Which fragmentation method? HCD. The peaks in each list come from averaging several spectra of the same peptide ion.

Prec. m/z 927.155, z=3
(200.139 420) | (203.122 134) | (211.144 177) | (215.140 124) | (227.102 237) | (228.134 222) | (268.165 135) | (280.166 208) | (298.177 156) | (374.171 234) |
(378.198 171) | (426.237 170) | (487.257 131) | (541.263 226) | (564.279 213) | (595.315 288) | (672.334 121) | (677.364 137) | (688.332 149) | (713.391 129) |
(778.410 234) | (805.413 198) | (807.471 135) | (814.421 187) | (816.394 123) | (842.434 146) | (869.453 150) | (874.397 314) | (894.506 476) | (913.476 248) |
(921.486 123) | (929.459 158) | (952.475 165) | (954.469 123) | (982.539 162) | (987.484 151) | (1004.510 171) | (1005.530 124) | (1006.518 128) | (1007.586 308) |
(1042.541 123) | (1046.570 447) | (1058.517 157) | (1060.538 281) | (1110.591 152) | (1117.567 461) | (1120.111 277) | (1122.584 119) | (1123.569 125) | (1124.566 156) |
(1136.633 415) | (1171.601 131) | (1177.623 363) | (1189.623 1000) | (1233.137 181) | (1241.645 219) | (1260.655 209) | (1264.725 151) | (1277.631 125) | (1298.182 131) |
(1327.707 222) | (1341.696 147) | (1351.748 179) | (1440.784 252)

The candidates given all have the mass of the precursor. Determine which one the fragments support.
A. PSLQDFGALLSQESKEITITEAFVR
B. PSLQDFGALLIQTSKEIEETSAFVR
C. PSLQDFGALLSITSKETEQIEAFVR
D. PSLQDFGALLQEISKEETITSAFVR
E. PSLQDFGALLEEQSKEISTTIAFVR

E, sequence PSLQDFGALLEEQSKEISTTIAFVR.

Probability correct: 0.99
Identified fragments: 280.17 (b3-H2O), 298.18 (b3), 426.24 (b4), 541.26 (b5), 688.33 (b6), 807.47 (y7), 816.39 (b8), 869.45 (y15^2+), 894.51 (y8), 921.49 (parent-NH3^3+), 929.46 (b9), 982.54 (y17^2+), 1007.59 (y9), 1046.57 (y19^2+), 1120.11 (y20^2+), 1136.63 (y10), 1171.60 (b11), 1177.62 (y21^2+), 1233.14 (y22-NH3^2+), 1241.65 (y22^2+), 1264.73 (y11), 1298.18 (y23^2+), 1341.70 (y24^2+), 1351.75 (y12)